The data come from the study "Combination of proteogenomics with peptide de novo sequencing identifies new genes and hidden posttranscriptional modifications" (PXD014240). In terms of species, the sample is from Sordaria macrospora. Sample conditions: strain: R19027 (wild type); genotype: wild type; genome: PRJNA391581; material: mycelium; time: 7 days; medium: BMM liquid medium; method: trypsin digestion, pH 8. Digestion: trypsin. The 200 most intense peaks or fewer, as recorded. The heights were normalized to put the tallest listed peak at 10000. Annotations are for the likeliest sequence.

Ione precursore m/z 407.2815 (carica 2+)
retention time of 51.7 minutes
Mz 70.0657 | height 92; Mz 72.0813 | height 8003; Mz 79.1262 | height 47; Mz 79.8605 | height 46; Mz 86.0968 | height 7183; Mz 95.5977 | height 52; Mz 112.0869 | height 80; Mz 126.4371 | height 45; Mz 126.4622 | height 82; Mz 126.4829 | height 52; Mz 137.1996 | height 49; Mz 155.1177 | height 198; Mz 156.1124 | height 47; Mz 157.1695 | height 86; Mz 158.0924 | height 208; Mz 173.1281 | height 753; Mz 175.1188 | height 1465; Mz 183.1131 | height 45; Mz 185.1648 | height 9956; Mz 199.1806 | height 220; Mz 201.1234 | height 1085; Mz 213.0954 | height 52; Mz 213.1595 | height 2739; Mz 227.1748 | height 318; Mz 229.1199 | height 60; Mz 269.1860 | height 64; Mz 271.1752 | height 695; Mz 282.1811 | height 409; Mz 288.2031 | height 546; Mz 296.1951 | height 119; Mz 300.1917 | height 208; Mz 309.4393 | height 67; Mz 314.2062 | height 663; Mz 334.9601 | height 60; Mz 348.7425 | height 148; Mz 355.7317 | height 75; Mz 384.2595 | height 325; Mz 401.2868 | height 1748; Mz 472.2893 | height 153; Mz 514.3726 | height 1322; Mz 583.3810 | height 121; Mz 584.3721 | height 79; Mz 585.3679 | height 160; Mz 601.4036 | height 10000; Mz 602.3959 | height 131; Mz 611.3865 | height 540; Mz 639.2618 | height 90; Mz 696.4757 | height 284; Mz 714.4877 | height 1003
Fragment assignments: 175.1188 y1 | 288.2031 y2 | 401.2868 y3 | 514.3726 y4 | 601.4036 y5 | 714.4877 y6 | 213.1595 b2 | 300.1917 b3 | 158.0924 y1-NH3 | 271.1752 y2-NH3 | 384.2595 y3-NH3 | 584.3721 y5-NH3 | 696.4757 y6-H2O | 348.7425 y6-H2O^2+ | 282.1811 b3-H2O | 185.1648 a2 | 173.1281 internal LS-CO | 183.1131 internal LS-H2O | 199.1806 internal II-CO | 201.1234 internal LS | 227.1748 internal II | 296.1951 internal LSI-H2O | 314.2062 internal LSI | 72.0813 imm V | 86.0968 imm L/I | 112.0869 imm R-NH3
Plausible peptides: {"VLSIILR": "50%", "VISLLLR": "50%"}
These differ only by I and L, which have the same mass.